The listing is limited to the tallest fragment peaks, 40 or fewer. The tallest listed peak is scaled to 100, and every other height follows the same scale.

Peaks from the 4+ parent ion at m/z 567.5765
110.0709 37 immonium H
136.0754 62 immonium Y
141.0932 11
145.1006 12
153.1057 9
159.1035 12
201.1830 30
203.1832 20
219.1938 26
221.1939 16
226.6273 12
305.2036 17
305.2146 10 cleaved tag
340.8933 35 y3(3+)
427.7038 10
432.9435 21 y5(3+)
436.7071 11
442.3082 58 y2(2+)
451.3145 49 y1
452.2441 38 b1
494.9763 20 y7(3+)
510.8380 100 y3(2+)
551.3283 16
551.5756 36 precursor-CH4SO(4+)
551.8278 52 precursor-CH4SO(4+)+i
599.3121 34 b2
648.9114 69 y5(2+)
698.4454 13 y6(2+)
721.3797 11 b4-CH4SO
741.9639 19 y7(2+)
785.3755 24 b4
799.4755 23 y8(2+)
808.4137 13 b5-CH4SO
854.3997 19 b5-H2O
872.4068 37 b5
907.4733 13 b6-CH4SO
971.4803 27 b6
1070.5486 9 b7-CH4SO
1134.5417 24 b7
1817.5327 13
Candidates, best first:
1) [iTRAQ8plex]-M[Oxidation]FADSVYLHK[iTRAQ8plex]K[iTRAQ8plex] (secure, 99%)
Mods: an iTRAQ 8-plex tag on the N-terminus, oxidation on M1, an iTRAQ 8-plex tag on K10 and an iTRAQ 8-plex tag on K11; Theoretical neutral mass: 2266.2912 Da; Mass error: -6.3 ppm

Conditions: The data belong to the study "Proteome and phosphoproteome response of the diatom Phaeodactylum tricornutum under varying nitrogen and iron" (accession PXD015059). The sample was prepared from Phaeodactylum tricornutum. Trypsin digestion, iTRAQ 8-plex labelling, fractionation, IMAC phosphopeptide enrichment for phospho runs, LC-MS/MS on LTQ Orbitrap Velos or Velos Pro. Conditions of this sample: material: cells; fraction: fraction 3. Mass spectrometer used: LTQ Orbitrap Velos.